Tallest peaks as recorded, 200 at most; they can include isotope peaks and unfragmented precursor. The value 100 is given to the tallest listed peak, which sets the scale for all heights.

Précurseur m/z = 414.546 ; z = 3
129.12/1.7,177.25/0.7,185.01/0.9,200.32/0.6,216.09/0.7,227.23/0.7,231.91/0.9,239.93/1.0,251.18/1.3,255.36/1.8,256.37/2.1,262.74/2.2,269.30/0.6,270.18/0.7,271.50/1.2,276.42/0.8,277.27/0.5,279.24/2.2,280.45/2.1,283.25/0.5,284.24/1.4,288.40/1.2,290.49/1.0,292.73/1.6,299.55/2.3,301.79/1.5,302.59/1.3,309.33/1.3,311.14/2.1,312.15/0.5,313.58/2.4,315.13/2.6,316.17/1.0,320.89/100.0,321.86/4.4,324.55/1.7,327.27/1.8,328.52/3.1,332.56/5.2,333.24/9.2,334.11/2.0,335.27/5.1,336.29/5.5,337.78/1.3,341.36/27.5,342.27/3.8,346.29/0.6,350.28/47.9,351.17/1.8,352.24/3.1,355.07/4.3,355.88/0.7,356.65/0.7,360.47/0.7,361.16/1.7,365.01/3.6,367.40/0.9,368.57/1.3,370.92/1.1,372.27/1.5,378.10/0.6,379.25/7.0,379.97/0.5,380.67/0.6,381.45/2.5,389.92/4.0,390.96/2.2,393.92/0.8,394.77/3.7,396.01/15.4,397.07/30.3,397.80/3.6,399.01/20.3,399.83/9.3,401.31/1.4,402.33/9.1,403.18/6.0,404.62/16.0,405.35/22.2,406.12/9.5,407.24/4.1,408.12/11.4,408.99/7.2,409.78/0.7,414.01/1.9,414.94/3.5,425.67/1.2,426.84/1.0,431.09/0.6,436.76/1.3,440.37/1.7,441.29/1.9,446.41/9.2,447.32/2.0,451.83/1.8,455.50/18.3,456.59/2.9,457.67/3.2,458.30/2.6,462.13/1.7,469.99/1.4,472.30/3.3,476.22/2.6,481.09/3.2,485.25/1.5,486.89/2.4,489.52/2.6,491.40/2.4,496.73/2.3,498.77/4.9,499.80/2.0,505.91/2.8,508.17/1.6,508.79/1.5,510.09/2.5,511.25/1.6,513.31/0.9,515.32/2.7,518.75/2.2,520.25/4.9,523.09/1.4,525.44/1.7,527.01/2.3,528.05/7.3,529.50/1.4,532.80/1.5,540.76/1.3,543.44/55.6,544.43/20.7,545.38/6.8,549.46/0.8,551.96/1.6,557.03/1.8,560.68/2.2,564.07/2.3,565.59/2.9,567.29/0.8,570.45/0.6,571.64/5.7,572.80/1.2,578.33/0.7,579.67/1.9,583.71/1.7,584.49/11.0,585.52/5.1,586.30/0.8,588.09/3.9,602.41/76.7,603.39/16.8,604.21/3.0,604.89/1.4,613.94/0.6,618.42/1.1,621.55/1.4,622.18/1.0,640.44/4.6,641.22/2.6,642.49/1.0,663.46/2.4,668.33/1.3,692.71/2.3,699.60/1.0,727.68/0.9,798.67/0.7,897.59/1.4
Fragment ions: 320.89 [y6^2], 602.41 [b5], 543.44 [y5], 350.28 [b6^2], 341.36 [b6-H2O^2], 544.43 [y5 iso1], 399.01 [b7^2], 455.50 [b8^2], 603.39 [b5 iso1], 446.41 [y4], 333.24 [y3], 640.44 [y6], 515.32 [b4], 447.32 [y4 iso1]
Shortlist:
- NRDESPPLASR (confidence 98%)
Modifications: none
Elemental formula: C50H84N18O19
Monoisotopic mass: 1240.6160 Da
Intensity explained: 49%
Cleavages seen: 5 of 10
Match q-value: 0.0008
Observed mass: 1240.616 Da
Residues whose order the peaks leave open: N1-E4, A9-R11

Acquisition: The sample was sourced from Selaginella moellendorffii. Experimental condition: run type: fraction series; material: green tissue; extract: native protein extract, size exclusion chromatography; fraction: SEC fraction 30. Proteins were digested with trypsin. Data acquired on Orbitrap Fusion Lumos. Fragments were measured at unit resolution, so match them within 0.5 m/z.